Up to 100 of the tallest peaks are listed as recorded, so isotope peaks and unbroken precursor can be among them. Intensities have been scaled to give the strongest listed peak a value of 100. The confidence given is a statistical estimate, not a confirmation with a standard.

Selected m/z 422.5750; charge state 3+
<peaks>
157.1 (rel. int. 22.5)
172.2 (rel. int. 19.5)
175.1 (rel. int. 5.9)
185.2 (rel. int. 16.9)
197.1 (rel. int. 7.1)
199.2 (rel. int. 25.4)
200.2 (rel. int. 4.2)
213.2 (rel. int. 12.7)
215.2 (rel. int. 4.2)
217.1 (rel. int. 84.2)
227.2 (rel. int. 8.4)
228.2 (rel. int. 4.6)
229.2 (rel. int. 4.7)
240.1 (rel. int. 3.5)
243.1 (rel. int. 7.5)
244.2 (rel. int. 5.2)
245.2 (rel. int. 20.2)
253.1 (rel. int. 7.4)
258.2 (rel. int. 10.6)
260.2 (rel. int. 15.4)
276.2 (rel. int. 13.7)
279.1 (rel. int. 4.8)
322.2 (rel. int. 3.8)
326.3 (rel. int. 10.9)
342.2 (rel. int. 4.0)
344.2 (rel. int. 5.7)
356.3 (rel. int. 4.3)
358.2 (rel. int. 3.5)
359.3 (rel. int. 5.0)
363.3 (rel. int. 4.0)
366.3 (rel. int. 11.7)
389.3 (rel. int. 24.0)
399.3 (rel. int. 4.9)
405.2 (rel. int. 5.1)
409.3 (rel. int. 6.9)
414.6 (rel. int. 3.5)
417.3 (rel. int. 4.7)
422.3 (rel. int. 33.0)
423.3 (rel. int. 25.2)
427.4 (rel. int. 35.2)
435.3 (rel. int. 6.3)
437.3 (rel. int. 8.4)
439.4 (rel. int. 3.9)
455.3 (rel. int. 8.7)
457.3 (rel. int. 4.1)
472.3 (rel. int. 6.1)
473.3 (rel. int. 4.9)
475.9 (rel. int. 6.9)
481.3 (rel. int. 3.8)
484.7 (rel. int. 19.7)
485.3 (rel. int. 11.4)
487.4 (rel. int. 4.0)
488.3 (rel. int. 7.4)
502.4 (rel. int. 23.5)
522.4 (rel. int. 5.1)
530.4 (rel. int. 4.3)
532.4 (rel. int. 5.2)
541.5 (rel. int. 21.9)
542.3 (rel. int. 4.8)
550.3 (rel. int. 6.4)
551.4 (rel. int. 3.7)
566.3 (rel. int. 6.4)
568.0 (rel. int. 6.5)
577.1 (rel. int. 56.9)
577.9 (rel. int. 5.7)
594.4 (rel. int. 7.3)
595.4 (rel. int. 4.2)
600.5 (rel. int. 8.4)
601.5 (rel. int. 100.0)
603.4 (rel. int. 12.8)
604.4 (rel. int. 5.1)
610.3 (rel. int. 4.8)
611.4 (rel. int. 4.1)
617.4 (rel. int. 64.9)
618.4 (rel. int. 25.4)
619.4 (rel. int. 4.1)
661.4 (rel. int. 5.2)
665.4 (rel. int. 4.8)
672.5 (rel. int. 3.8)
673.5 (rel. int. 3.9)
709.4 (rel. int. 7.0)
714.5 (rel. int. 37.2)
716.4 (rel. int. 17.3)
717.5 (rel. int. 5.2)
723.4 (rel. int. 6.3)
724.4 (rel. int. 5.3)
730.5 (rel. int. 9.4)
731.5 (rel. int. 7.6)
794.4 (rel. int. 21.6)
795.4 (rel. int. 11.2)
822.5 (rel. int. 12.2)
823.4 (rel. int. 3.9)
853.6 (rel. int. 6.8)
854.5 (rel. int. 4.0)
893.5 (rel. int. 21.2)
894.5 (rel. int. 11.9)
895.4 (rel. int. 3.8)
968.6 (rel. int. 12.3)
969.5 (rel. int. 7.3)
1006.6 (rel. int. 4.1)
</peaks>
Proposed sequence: IALDHIDEVIK
Match probability: 0.99
Modified residues: none
Elemental formula: C57H96N14O18
Mass error: +0.4 ppm
Explained intensity: 23%
Cleavages seen: 9 of 10
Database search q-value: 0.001
Measured neutral mass: 1264.703 Da
Identified fragments:
ion	m/z
a2	157.1
b2	185.2
y2	260.2
y3	359.3
y7²⁺	427.4
y8²⁺	484.7
y4	488.3
y9²⁺	541.5
b5	550.3
y10²⁺	577.1
y5	603.4
y5 13C	604.4
y6	716.4
y6 13C	717.5
y7	853.6
y7 13C	854.5
y8	968.6
y8 13C	969.5
b9	1006.6

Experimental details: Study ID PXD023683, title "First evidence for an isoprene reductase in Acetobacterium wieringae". Experimental condition: organism: enrichment culture (Acetobacterium wieringae and Comamonas sp.); material: cells; medium: H2/bicarbonate minimal medium; treatment: no isoprene; time: 10 days. Peptides were produced with trypsin as the protease. Instrument: Orbitrap Fusion Lumos; fragmentation: HCD. Fragment tolerance: 0.5 m/z.